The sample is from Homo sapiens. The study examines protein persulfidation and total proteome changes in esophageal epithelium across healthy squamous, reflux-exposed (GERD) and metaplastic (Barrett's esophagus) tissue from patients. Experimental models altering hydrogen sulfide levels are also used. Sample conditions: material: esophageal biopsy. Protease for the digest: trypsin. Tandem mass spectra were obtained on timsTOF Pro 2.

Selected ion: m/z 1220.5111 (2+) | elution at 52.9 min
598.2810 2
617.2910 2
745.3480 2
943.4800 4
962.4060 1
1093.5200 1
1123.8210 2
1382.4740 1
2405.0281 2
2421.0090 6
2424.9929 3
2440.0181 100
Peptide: ETVGDLEAM[Oxidation]NEM[Oxidation]NDELQENAR - 60%
Fragment assignments: 617.29 y5, 962.41 b9, 2440.02 precursor